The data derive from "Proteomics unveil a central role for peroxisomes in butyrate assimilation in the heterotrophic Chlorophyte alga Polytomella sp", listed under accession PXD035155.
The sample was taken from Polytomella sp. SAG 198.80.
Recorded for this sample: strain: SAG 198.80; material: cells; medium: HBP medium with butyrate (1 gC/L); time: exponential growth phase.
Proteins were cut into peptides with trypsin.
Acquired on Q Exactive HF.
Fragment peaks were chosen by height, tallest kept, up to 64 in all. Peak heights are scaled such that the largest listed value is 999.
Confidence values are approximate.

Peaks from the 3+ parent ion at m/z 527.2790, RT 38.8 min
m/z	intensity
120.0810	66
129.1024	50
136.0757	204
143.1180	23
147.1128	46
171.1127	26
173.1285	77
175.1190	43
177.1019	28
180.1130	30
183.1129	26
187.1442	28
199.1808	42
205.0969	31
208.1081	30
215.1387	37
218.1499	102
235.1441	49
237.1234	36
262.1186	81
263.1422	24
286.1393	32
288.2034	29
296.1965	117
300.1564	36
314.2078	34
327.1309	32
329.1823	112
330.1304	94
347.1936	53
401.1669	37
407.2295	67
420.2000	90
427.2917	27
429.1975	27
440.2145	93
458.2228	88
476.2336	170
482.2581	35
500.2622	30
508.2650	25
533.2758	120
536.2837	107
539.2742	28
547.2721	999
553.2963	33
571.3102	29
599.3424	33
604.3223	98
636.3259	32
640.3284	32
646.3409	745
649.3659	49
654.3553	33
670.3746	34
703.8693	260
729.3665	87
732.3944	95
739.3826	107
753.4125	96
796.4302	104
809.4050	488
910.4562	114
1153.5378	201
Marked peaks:
147.1128,y1 +K
218.1499,y2 +A
347.1936,y3 +E
476.2336,y4 +E
547.2721,y5 +A
646.3409,y6 +V
809.4050,y7 +Y
910.4562,y8 +T
1153.5378,y11 +GDA
314.2078,b3 +VTL
427.2917,b4 +L
599.3424,b6 +GD
670.3746,b7 +A
129.1024,y1-H2O
329.1823,y3-H2O
458.2228,y4-H2O
183.1129,b2-H2O
296.1965,b3-H2O
753.4125,b8-H2O
173.1285,a2
143.1180,internal LG-CO
171.1127,internal LG
187.1442,internal TL-CO
215.1387,internal TL
286.1393,internal LGD
300.1564,internal VAE
330.1304,internal AEE
401.1669,internal AEEA
429.1975,internal VAEE
136.0757,imm(Y)
Hits:
1) VTLLGDATYVAEEAK - firm, 99%
Modifications: none
Elemental formula: C70H114N16O25
Theoretical neutral mass: 1578.8141 Da
Backbone bonds with an ion: 11 of 14
From protein: Phosphate acetyltransferase (PPAR00522_LOCUS16379, A0A7S0VCB8)
Protein positions: 295-309
Residues the ladder does not order: V1-L3, G5-D6